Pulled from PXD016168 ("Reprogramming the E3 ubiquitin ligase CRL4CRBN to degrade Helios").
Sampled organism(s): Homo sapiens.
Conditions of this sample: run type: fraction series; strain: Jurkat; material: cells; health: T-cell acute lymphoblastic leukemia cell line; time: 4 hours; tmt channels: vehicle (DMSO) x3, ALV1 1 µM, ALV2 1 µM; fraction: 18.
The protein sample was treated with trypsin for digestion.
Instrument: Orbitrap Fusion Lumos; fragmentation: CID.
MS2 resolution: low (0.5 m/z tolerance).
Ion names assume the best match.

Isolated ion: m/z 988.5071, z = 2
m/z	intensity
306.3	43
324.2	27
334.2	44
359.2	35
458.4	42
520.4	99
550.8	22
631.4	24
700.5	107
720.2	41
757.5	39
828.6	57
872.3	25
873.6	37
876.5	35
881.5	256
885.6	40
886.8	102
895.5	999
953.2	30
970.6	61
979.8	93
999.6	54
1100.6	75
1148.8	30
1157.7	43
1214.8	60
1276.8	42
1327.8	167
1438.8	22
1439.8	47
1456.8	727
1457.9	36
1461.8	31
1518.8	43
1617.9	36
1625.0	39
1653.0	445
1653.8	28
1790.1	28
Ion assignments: 324.2 is y3 +HPA, 520.4 is y5 +PV, 876.5 is y9, 1148.8 is y12 +GNT, 1276.8 is y14 +GA, 1461.8 is y16 +GQ, 1518.8 is y17 +G, 1617.9 is y18 +V, 359.2 is b1 +(+229.16)-E, 458.4 is b2 +V, 700.5 is b5 +GGQ, 757.5 is b6 +G, 828.6 is b7 +A, 885.6 is b8 +G, 999.6 is b9 +N, 1100.6 is b10 +T, 1157.7 is b11 +G, 1214.8 is b12 +G, 1327.8 is b13 +L, 1456.8 is b14 +E, 1653.0 is b16 +PV, 1790.1 is b17 +H, 895.5 is b17++, 306.3 is y3-H2O, 631.4 is y6-H2O, 1438.8 is b14-H2O, 1439.8 is b14-NH3, 886.8 is b17-H2O++, 1625.0 is a16, 979.8 is p-H2O++, 1457.9 is b14 M+1, 1653.8 is b16 M+1
Potential peptides:
* (+229.16)-EVGGQGAGNTGGLEPVHPA (firm, 99%)
Monoisotopic mass: 1974.9962 Da
Explained intensity: 88%
Cleavages seen: 15 of 18
Protein match: Interferon regulatory factor 2-binding protein 2 (IRF2BP2, Q7Z5L9)
Measured neutral mass: 1975.000 Da
Specificity: one end was not made by the enzyme
Residues the ladder does not order: G4-Q5, P15-V16, P18-A19